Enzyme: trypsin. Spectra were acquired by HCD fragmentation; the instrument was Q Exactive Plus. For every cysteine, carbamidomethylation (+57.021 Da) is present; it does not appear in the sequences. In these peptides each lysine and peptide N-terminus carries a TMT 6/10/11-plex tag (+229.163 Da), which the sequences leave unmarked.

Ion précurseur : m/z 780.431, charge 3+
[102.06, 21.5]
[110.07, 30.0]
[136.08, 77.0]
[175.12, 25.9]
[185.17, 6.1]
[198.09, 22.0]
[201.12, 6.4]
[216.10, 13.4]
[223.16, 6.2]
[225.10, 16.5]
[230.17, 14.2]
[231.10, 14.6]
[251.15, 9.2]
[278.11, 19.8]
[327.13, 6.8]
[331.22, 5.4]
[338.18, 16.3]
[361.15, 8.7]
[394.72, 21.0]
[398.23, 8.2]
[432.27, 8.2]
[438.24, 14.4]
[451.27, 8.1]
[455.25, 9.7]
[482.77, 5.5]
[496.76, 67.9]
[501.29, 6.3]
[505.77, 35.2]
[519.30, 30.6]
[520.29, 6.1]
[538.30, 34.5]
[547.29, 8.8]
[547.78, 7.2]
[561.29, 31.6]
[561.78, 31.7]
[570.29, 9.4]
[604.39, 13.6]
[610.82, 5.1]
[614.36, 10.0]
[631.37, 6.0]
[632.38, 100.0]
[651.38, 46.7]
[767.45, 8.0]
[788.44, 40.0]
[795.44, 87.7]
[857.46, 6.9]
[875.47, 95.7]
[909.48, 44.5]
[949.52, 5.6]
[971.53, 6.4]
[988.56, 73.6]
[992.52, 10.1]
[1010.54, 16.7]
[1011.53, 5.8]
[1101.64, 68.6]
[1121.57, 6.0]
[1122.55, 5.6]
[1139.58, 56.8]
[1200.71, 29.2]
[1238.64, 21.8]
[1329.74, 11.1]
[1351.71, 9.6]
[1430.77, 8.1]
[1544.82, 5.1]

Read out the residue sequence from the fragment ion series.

A neutral mass of 2338.271 Da follows from the precursor at m/z 780.431 with charge 3+.

The y ions, taken from the C-terminus, build up from water plus a proton (19.018):
y1 175.12: +156.10 = R
y3 451.27: +276.15 = possibly L/I + Y (order not shown)
y4 538.30: +87.03 = S
y5 651.38: +113.08 = L/I
y6 788.44: +137.06 = H
y7 875.47: +87.03 = S
y8 988.56: +113.09 = L/I
y9 1101.64: +113.08 = L/I
y10 1200.71: +99.07 = V
y11 1329.74: +129.03 = E
The last y ion falls 1009.54 short of MH+, which corresponds to unidentified residues

Reading the b ions from the N-terminus, with a proton (1.007) as the start:
b1 331.22: +330.21 = T with the terminal +229.16
b2 432.27: +101.05 = T
b3 519.30: +87.03 = S
b4 632.38: +113.08 = L/I
b5 795.44: +163.06 = Y
b6 909.48: +114.04 = N
b7 1010.54: +101.06 = T
b8 1139.58: +129.04 = E
b9 1238.64: +99.06 = V

Sequence with mass gaps: TTSLYNTEVLLSHLS<276.15>R. Each L may be isoleucine.

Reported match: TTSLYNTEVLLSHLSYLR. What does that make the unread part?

Gap 276.15 -> YL (276.147)
Calculated mass 2338.274 Da; observed 2338.271 Da.

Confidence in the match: firm
What each peak is: 175.12 y1 | 451.27 y3 | 538.30 y4 | 651.38 y5 | 788.44 y6 | 394.72 y6^2+ | 875.47 y7 | 438.24 y7^2+ | 988.56 y8 | 1101.64 y9 | 1200.71 y10 | 1329.74 y11 | 331.22 b1 | 432.27 b2 | 519.30 b3 | 632.38 b4 | 795.44 b5 | 909.48 b6 | 1010.54 b7 | 1139.58 b8 | 1238.64 b9 | 520.29 y4-H2O | 857.46 y7-H2O | 971.53 y8-NH3 | 501.29 b3-H2O | 614.36 b4-H2O | 992.52 b7-H2O | 1121.57 b8-H2O | 1122.55 b8-NH3 | 604.39 a4 | 767.45 a5 | 198.09 int NT-H2O | 201.12 int SL | 216.10 int NT | 223.16 int HL-CO | 225.10 int SH | 231.10 int TE | 251.15 int HL | 278.11 int YN | 338.18 int LSH | 102.06 imm. E | 110.07 imm. H | 136.08 imm. Y | 230.17 intact tag